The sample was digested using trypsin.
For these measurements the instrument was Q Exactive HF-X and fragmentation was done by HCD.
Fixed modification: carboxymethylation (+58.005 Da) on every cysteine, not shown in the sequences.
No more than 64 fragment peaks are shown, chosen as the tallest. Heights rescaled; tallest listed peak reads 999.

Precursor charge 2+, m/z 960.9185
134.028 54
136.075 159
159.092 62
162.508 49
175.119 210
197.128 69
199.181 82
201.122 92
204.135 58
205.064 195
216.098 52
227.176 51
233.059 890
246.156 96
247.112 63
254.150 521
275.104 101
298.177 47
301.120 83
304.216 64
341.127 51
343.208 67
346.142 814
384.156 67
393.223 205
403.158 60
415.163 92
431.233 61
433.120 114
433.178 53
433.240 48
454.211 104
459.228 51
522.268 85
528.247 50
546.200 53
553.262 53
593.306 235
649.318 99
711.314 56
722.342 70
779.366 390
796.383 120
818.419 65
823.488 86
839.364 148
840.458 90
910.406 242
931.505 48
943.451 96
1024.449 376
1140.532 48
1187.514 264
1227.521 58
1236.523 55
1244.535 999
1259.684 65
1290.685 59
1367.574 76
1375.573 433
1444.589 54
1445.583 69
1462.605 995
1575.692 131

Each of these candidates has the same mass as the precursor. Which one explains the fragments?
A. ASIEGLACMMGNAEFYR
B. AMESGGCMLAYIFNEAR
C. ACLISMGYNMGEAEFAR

The answer is C, ACLISMGYNMGEAEFAR.

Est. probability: 99%
Annotated peaks: imm Y (136.08), y1+ (175.12), internal-LI-CO (199.18), internal-IS (201.12), a2+ (205.06), internal-LI (227.18), b2+ (233.06), y2+ (246.16), internal-CL-CO (247.11), internal-CL (275.10), b3+ (346.14), y3+ (393.22), a4+ (431.23), b4+ (459.23), y4+ (522.27), b5-H2O+ (528.25), y5+ (593.31), y6+ (722.34), y7+ (779.37), y8+ (910.41), y9+ (1024.45), y10+ (1187.51), y11+ (1244.54), y12+ (1375.57), y13-H2O+ (1444.59), y13-NH3+ (1445.58), y13+ (1462.61), y14+ (1575.69)